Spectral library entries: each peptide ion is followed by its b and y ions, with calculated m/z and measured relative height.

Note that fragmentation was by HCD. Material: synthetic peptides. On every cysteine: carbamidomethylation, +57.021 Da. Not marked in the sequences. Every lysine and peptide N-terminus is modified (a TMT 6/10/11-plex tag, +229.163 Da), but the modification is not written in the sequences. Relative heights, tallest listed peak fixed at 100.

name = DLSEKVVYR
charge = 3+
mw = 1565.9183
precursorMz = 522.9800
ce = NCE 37
- pico m/z 175.119, int. 68 <y1>
- pico m/z 338.182, int. 8 <y2>
- pico m/z 345.197, int. 29 <b1>
- pico m/z 437.251, int. 11 <y3>
- pico m/z 447.292, int. 14 <y5(2+)>
- pico m/z 458.281, int. 12 <b2>
- pico m/z 511.813, int. 4 <y6(2+)>
- pico m/z 516.310, int. 100 <b5(2+)>
- pico m/z 536.319, int. 10 <y4>
- pico m/z 545.313, int. 10 <b3>
- pico m/z 555.329, int. 13 <y7(2+)>
- pico m/z 565.845, int. 99 <b6(2+)>
- pico m/z 611.871, int. 80 <y8(2+)>
- pico m/z 615.379, int. 77 <b7(2+)>
- pico m/z 674.356, int. 19 <b4>
- pico m/z 696.911, int. 49 <b8(2+)>
- pico m/z 1109.652, int. 6 <y7>
$$$$

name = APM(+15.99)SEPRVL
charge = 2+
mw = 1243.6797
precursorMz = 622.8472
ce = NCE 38
- pico m/z 132.102, int. 1 <y1>
- pico m/z 231.170, int. 6 <y2>
- pico m/z 301.207, int. 75 <b1>
- pico m/z 398.260, int. 2 <b2>
- pico m/z 472.747, int. 3 <y8(2+)>
- pico m/z 484.324, int. 100 <y4>
- pico m/z 507.766, int. 7 <b7(2+)>
- pico m/z 545.295, int. 2 <b3>
- pico m/z 613.367, int. 5 <y5>
- pico m/z 632.328, int. 2 <b4>
- pico m/z 700.399, int. 3 <y6>
- pico m/z 761.370, int. 10 <b5>
- pico m/z 944.487, int. 4 <y8>
$$$$

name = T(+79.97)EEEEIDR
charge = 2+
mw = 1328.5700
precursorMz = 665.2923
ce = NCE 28
- pico m/z 175.119, int. 100 <y1>
- pico m/z 290.146, int. 8 <y2>
- pico m/z 403.230, int. 33 <y3>
- pico m/z 411.184, int. 36 <b1>
- pico m/z 532.273, int. 29 <y4>
- pico m/z 540.227, int. 12 <b2>
- pico m/z 661.315, int. 25 <y5>
- pico m/z 669.269, int. 18 <b3>
- pico m/z 790.358, int. 16 <y6>
- pico m/z 798.312, int. 15 <b4>
- pico m/z 919.400, int. 33 <y7>
- pico m/z 927.355, int. 22 <b5>
- pico m/z 1040.439, int. 10 <b6>
- pico m/z 1155.466, int. 35 <b7>
$$$$

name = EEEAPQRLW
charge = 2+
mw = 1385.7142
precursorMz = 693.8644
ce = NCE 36
- pico m/z 205.097, int. 11 <y1>
- pico m/z 318.181, int. 4 <y2>
- pico m/z 359.213, int. 17 <b1>
- pico m/z 474.282, int. 4 <y3>
- pico m/z 488.255, int. 19 <b2>
- pico m/z 535.277, int. 49 <b7(2+)>
- pico m/z 591.819, int. 9 <b8(2+)>
- pico m/z 617.298, int. 57 <b3>
- pico m/z 688.335, int. 100 <b4>
- pico m/z 699.394, int. 23 <y5>
- pico m/z 770.431, int. 40 <y6>
- pico m/z 785.388, int. 4 <b5>
- pico m/z 899.473, int. 17 <y7>
- pico m/z 913.446, int. 17 <b6>
- pico m/z 1028.516, int. 28 <y8>
$$$$

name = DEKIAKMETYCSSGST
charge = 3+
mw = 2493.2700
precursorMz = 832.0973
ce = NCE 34
- pico m/z 120.066, int. 92 <y1>
- pico m/z 207.098, int. 66 <y2>
- pico m/z 264.119, int. 4 <y3>
- pico m/z 345.197, int. 100 <b1>
- pico m/z 351.151, int. 6 <y4>
- pico m/z 416.252, int. 32 <b3(2+)>
- pico m/z 438.183, int. 6 <y5>
- pico m/z 472.794, int. 34 <b4(2+)>
- pico m/z 474.240, int. 34 <b2>
- pico m/z 508.313, int. 34 <b5(2+)>
- pico m/z 598.214, int. 8 <y6>
- pico m/z 686.942, int. 54 <b6(2+)>
- pico m/z 752.462, int. 32 <b7(2+)>
- pico m/z 816.984, int. 90 <b8(2+)>
- pico m/z 831.498, int. 30 <b3>
- pico m/z 867.507, int. 58 <b9(2+)>
- pico m/z 944.582, int. 18 <b4>
- pico m/z 949.039, int. 54 <b10(2+)>
- pico m/z 1029.054, int. 22 <b11(2+)>
- pico m/z 1072.570, int. 14 <b12(2+)>
- pico m/z 1075.547, int. 6 <y15(2+)>
- pico m/z 1116.086, int. 8 <b13(2+)>
- pico m/z 1144.597, int. 10 <b14(2+)>
$$$$

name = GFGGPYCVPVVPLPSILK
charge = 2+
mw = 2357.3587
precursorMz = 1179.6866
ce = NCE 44
- pico m/z 287.192, int. 34 <b1>
- pico m/z 376.276, int. 56 <y1>
- pico m/z 434.260, int. 32 <b2>
- pico m/z 489.360, int. 41 <y2>
- pico m/z 491.282, int. 36 <b3>
- pico m/z 548.303, int. 80 <b4>
- pico m/z 602.444, int. 14 <y3>
- pico m/z 645.356, int. 9 <b5>
- pico m/z 689.476, int. 7 <y4>
- pico m/z 786.529, int. 67 <y5>
- pico m/z 808.419, int. 50 <b6>
- pico m/z 899.613, int. 6 <y6>
- pico m/z 968.450, int. 100 <b7>
- pico m/z 996.665, int. 24 <y7>
- pico m/z 1067.518, int. 49 <b8>
- pico m/z 1095.734, int. 2 <y8>
- pico m/z 1164.571, int. 4 <b9>
- pico m/z 1263.639, int. 11 <b10>
- pico m/z 1291.855, int. 3 <y10>
- pico m/z 1362.708, int. 3 <b11>
$$$$

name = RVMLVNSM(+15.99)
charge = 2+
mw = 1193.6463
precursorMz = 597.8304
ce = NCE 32
- pico m/z 166.053, int. 90 <y1>
- pico m/z 253.085, int. 47 <y2>
- pico m/z 365.236, int. 21 <b4(2+)>
- pico m/z 367.128, int. 15 <y3>
- pico m/z 386.271, int. 9 <b1>
- pico m/z 414.770, int. 39 <b5(2+)>
- pico m/z 471.791, int. 100 <b6(2+)>
- pico m/z 515.307, int. 93 <b7(2+)>
- pico m/z 616.380, int. 13 <b3>
- pico m/z 729.464, int. 37 <b4>
- pico m/z 828.533, int. 67 <b5>
- pico m/z 942.576, int. 80 <b6>
- pico m/z 1029.608, int. 25 <b7>
$$$$

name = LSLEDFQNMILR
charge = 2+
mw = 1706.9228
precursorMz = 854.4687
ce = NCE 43
- pico m/z 175.119, int. 68 <y1>
- pico m/z 288.203, int. 12 <y2>
- pico m/z 343.254, int. 41 <b1>
- pico m/z 401.287, int. 8 <y3>
- pico m/z 430.286, int. 42 <b2>
- pico m/z 532.328, int. 9 <y4>
- pico m/z 543.370, int. 22 <b3>
- pico m/z 646.370, int. 9 <y5>
- pico m/z 672.413, int. 29 <b4>
- pico m/z 774.429, int. 5 <y6>
- pico m/z 787.440, int. 100 <b5>
- pico m/z 921.497, int. 67 <y7>
- pico m/z 934.508, int. 21 <b6>
- pico m/z 1036.524, int. 11 <y8>
- pico m/z 1062.567, int. 17 <b7>
- pico m/z 1165.567, int. 5 <y9>
- pico m/z 1176.610, int. 18 <b8>
- pico m/z 1278.651, int. 4 <y10>
- pico m/z 1307.650, int. 4 <b9>
- pico m/z 1365.683, int. 15 <y11>
- pico m/z 1533.818, int. 4 <b11>
$$$$

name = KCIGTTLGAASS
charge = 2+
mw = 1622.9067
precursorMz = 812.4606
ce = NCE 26
- pico m/z 193.082, int. 3 <y2>
- pico m/z 392.178, int. 2 <y5>
- pico m/z 505.262, int. 3 <y6>
- pico m/z 560.333, int. 21 <b6(2+)>
- pico m/z 587.428, int. 4 <b1>
- pico m/z 616.875, int. 32 <b7(2+)>
- pico m/z 645.386, int. 52 <b8(2+)>
- pico m/z 680.905, int. 94 <b9(2+)>
- pico m/z 716.423, int. 100 <b10(2+)>
- pico m/z 747.459, int. 1 <b2>
- pico m/z 759.939, int. 57 <b11(2+)>
- pico m/z 860.543, int. 4 <b3>
- pico m/z 917.564, int. 2 <b4>
- pico m/z 1018.612, int. 4 <b5>
- pico m/z 1119.660, int. 4 <b6>
- pico m/z 1232.744, int. 4 <b7>
- pico m/z 1289.765, int. 1 <b8>
- pico m/z 1360.802, int. 1 <b9>
$$$$

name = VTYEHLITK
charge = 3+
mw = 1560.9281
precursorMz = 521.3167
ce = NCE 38
- pico m/z 329.239, int. 7 <b1>
- pico m/z 376.276, int. 21 <y1>
- pico m/z 420.779, int. 4 <y5(2+)>
- pico m/z 430.229, int. 100 <b5(2+)>
- pico m/z 430.286, int. 10 <b2>
- pico m/z 477.323, int. 64 <y2>
- pico m/z 486.771, int. 8 <b6(2+)>
- pico m/z 590.407, int. 48 <y3>
- pico m/z 593.350, int. 13 <b3>
- pico m/z 703.492, int. 16 <y4>
- pico m/z 722.392, int. 62 <b4>
- pico m/z 859.451, int. 6 <b5>
$$$$

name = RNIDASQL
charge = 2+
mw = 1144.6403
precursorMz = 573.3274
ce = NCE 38
- pico m/z 132.102, int. 6 <y1>
- pico m/z 260.160, int. 3 <y2>
- pico m/z 347.193, int. 1 <y3>
- pico m/z 364.716, int. 100 <b4(2+)>
- pico m/z 400.235, int. 11 <b5(2+)>
- pico m/z 443.751, int. 20 <b6(2+)>
- pico m/z 500.314, int. 2 <b2>
- pico m/z 507.780, int. 31 <b7(2+)>
- pico m/z 613.398, int. 1 <b3>
- pico m/z 728.425, int. 11 <b4>
- pico m/z 799.462, int. 4 <b5>
- pico m/z 886.494, int. 6 <b6>
- pico m/z 1014.553, int. 2 <b7>
$$$$

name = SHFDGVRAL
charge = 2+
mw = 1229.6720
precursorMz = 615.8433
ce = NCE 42
- pico m/z 132.102, int. 6 <y1>
- pico m/z 203.139, int. 5 <y2>
- pico m/z 317.202, int. 23 <b1>
- pico m/z 358.682, int. 20 <b4(2+)>
- pico m/z 359.240, int. 6 <y3>
- pico m/z 387.193, int. 45 <b5(2+)>
- pico m/z 436.727, int. 4 <b6(2+)>
- pico m/z 454.261, int. 34 <b2>
- pico m/z 457.746, int. 2 <y8(2+)>
- pico m/z 458.309, int. 2 <y4>
- pico m/z 514.777, int. 11 <b7(2+)>
- pico m/z 515.330, int. 100 <y5>
- pico m/z 550.296, int. 6 <b8(2+)>
- pico m/z 601.330, int. 8 <b3>
- pico m/z 630.357, int. 9 <y6>
- pico m/z 716.357, int. 37 <b4>
- pico m/z 773.378, int. 15 <b5>
- pico m/z 777.425, int. 10 <y7>
- pico m/z 872.446, int. 7 <b6>
- pico m/z 914.484, int. 9 <y8>
$$$$

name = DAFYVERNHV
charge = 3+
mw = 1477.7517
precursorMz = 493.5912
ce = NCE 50
- pico m/z 118.086, int. 4 <y1>
- pico m/z 255.145, int. 11 <y2>
- pico m/z 345.197, int. 100 <b1>
- pico m/z 369.188, int. 3 <y3>
- pico m/z 416.234, int. 73 <b2>
- pico m/z 525.289, int. 2 <y4>
- pico m/z 555.793, int. 2 <b7(2+)>
- pico m/z 563.303, int. 28 <b3>
- pico m/z 654.332, int. 4 <y5>
- pico m/z 726.366, int. 9 <b4>
- pico m/z 753.400, int. 2 <y6>
- pico m/z 825.434, int. 2 <b5>
- pico m/z 954.477, int. 1 <b6>
$$$$